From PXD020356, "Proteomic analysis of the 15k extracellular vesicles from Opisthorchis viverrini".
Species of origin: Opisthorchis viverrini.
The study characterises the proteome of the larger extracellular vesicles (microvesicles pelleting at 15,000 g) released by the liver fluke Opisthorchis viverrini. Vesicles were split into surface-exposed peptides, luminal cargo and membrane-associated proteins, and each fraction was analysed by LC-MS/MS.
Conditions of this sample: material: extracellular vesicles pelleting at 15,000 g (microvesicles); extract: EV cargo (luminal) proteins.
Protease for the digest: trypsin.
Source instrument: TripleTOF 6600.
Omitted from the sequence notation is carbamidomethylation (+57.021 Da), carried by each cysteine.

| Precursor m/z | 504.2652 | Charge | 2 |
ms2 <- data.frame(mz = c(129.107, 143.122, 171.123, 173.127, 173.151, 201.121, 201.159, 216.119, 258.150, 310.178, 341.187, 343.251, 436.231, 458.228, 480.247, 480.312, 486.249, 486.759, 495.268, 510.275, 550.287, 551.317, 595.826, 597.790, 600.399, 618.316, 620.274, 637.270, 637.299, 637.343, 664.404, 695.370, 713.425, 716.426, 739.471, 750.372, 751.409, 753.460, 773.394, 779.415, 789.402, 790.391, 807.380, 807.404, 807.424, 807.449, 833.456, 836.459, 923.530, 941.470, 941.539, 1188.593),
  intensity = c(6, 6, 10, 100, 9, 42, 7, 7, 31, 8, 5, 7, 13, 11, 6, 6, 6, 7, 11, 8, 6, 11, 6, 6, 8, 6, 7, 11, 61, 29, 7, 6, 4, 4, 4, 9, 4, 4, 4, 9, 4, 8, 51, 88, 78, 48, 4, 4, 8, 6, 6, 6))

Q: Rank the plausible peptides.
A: SIGLSNFNR - 0.90

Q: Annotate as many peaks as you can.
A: {"a2": 173.127, "b2": 201.121, "b3": 258.150, "y3": 436.231, "precursor-H2O++": 495.268, "y5-NH3": 620.274, "y5": 637.299, "y6": 750.372, "y7-H2O": 789.402, "y7-NH3": 790.391, "y7": 807.404}